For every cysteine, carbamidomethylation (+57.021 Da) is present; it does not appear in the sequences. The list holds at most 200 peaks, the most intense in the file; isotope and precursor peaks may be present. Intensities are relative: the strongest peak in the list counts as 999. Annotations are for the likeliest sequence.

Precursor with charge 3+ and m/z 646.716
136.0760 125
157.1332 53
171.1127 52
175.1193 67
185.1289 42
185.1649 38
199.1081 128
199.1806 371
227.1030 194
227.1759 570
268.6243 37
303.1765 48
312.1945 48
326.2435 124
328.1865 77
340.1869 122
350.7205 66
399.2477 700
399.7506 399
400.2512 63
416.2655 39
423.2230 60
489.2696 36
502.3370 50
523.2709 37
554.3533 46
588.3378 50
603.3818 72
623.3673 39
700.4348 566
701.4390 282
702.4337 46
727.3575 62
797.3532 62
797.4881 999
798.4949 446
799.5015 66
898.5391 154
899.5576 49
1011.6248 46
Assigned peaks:
- y1 +R, 175.1193
- y4 +LIT, 502.3370
- y5 +T, 603.3818
- y6 +P, 700.4348
- y6++, 350.7205
- y7 +P, 797.4881
- y7++, 399.2477
- y8 +T, 898.5391
- y9 +L, 1011.6248
- b2 +LL, 227.1759
- b3 +V, 326.2435
- b5 +LD, 554.3533
- a2, 199.1806
- internal TP-CO, 171.1127
- internal TP, 199.1081
- internal PE, 227.1030
- internal LTP, 312.1945
- internal VLD, 328.1865
- internal PEL, 340.1869
- y7++ isotope, 399.7506
- y7++ 2nd isotope, 400.2512
- y6 isotope, 701.4390
- y7 isotope, 798.4949
- y7 2nd isotope, 799.5015
Proposed peptide: LLVLDFPELTPPTLITR
Confidence in the match: 99%
Mods: none; Calculated mass: 1937.1238 Da; Intensity explained: 87%; Backbone bonds with an ion: 10 of 16; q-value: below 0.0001; Source protein: Glutathione synthetase (gshB, A1B932); Species: Paracoccus denitrificans; Precursor neutral mass: 1937.126 Da; Order taken from the database: L4-D5, F6-E8, L14-T16

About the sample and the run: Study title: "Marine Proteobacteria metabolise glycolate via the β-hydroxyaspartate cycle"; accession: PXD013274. The sample analysed here came from Paracoccus denitrificans PD1222. Digestion enzyme: trypsin. Spectra from Q Exactive.